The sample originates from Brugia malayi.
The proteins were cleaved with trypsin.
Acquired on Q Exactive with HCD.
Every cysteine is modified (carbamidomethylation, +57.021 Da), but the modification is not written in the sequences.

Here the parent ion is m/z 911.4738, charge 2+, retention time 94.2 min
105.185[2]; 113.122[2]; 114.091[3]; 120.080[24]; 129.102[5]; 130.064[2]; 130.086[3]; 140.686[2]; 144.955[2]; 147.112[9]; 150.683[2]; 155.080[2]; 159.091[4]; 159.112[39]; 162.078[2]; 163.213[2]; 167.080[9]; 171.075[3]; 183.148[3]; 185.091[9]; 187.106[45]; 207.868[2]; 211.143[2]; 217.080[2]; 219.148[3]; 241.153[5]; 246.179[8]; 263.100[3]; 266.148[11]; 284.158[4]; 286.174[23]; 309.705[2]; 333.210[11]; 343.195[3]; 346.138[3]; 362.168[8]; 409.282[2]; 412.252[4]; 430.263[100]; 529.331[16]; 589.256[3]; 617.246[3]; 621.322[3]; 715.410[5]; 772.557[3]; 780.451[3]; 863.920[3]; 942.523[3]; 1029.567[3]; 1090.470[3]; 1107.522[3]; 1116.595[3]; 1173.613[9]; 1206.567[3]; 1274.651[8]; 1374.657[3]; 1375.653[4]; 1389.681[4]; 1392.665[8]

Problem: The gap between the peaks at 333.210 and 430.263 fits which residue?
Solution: For a gap of 97.053, the match is proline (P), with residue mass 97.053.

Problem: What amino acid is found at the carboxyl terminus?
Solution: Lysine, K.

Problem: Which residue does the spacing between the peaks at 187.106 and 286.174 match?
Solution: Gap: 99.068 | Match: valine (V) | Residue mass: 99.068

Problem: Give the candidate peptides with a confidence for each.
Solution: SVVFDTGSSNLWVPSVK (0.99)

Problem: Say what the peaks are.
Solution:
147.11: y1
246.18: y2
333.21: y3
430.26: y4
529.33: y5
715.41: y6
942.52: y8
1029.57: y9
1116.60: y10
1173.61: y11
1274.65: y12
1389.68: y13
187.11: b2
286.17: b3
1107.52: b11
1392.67: b13
129.10: y1-18
130.09: y1-17
412.25: y4-18
1374.66: b13-18
1375.65: b13-17
159.11: a2
167.08: internal PS-18
185.09: internal PS
217.08: internal DT
263.10: internal FD
266.15: internal VPS-18
284.16: internal VPS
362.17: internal VFD
120.08: imm F
159.09: imm W

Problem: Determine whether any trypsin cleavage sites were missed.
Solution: Missed cleavages: none.